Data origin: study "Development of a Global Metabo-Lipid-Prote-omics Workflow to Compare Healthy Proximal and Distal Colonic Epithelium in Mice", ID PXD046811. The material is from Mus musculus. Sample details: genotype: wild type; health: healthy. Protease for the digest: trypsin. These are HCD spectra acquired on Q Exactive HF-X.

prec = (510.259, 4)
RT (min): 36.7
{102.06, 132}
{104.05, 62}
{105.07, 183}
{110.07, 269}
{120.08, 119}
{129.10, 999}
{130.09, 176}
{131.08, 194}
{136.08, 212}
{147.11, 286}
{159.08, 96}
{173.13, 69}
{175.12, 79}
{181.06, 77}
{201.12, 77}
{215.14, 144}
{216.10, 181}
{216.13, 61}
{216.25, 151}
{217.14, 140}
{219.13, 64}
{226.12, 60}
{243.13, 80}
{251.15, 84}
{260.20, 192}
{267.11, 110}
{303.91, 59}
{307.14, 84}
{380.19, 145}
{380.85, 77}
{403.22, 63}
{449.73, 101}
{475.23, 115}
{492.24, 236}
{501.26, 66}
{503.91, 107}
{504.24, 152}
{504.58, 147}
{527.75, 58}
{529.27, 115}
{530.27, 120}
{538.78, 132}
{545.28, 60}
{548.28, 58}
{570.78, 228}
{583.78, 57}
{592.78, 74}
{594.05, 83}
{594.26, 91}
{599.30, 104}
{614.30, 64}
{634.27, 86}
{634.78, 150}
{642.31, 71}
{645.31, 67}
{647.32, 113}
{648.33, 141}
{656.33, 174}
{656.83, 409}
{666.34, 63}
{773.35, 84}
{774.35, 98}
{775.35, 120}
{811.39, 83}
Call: IEHLYKNPQAHIEGNM[Oxidation]K
Probability correct: 99%
Elemental formula: C89H140N26O27S; Calculated mass: 2037.0102 Da; Cleavages seen: 8 of 16; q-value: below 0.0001; Organism: Mus musculus; Observed mass: 2037.007 Da; Order taken from the database: L4-Y5, K6-N7, P8-H11, E13-M16
Identified fragments: 102.06 imm. E | 104.05 imm. M | 110.07 imm. H | 129.10 y_1-H2O | 130.09 y_1-NH3 | 136.08 imm. Y | 147.11 y_1 | 215.14 a_2 | 243.13 b_2 | 380.19 b_3 | 380.85 y_10(3+) | 449.73 y_15(4+) | 538.78 y_10-CH4SO(2+) | 570.78 y_10(2+) | 594.26 y_5 | 599.30 y_15(3+) | 642.31 y_16(3+) | 656.33 b_5 | 666.34 b_11(2+)